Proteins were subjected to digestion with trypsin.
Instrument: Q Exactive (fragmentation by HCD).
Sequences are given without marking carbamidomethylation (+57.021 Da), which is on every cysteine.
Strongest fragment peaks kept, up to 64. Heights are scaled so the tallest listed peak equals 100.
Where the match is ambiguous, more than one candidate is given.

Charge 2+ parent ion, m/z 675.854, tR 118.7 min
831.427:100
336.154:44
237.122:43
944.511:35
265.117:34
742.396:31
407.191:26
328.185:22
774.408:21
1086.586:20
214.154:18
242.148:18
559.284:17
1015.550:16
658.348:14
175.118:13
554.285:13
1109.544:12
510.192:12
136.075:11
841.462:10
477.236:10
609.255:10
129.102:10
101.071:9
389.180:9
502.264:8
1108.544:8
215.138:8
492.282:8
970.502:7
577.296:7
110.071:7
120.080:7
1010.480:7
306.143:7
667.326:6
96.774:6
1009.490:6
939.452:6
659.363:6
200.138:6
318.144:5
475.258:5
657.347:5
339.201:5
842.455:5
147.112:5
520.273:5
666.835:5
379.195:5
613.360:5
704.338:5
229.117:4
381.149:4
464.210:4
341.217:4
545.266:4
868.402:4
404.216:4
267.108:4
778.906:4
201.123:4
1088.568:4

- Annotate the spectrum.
  y1 +R (175.12), y5 (477.24), y8 +VPT (774.41), y9 +G (831.43), y10 +L (944.51), y11 +A (1015.55), y12 +A (1086.59), b2 +TY (265.12), b3 +A (336.15), b4 +A (407.19), b5 +L (520.27), b6 +G (577.30), y8-NH3²⁺ (379.20), b3-H2O (318.14), b4-H2O (389.18), b5-H2O (502.26), b6-H2O (559.28), b7-H2O (658.35), a2 (237.12), a5 (492.28), internal ALG (242.15), internal YAA (306.14), internal ALGV (341.22), Y immonium (136.08)

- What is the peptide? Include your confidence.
  TYAALGVPTGSASR (confident, 99%)

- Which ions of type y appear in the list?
  y1, y5, y8, y9, y10, y11 and y12.